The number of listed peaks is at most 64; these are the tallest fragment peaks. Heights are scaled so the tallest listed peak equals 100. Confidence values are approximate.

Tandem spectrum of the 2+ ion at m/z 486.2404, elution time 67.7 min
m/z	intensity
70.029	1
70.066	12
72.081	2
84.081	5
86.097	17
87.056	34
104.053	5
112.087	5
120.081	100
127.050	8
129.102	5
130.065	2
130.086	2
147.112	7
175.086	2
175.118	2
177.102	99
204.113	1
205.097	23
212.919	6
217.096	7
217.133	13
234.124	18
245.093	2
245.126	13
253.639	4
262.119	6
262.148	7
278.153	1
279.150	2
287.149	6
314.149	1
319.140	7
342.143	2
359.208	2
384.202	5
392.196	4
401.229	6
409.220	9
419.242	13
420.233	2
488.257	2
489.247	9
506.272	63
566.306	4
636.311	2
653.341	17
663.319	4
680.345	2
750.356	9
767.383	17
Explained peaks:
262.148	y2+ +RS
409.220	y3+ +F
506.272	y4+ +P
253.639	y4++
653.341	y5+ +F
767.383	y6+ +N
205.097	b2+ +GF
319.140	b3+ +N
245.126	y2-NH3+
392.196	y3-NH3+
488.257	y4-H2O+
489.247	y4-NH3+
636.311	y5-NH3+
750.356	y6-NH3+
177.102	a2+
234.124	int FN-CO
262.119	int FN
401.229	int PFR
70.066	P immonium
87.056	N immonium
112.087	R-NH3 immonium
120.081	F immonium
Best hit: GFNFPFRS (99%)
Matched intensity: 78%
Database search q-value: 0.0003
Precursor neutral mass: 970.466 Da

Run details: The sample derives from Hyphomicrobium sp. MC8b. Recorded for this sample: strain: MC8b; material: cells; medium: mineral minimal medium; time: exponential phase; genome: PRJEB40967. Digestion enzyme: trypsin. Which instrument? Q Exactive HF.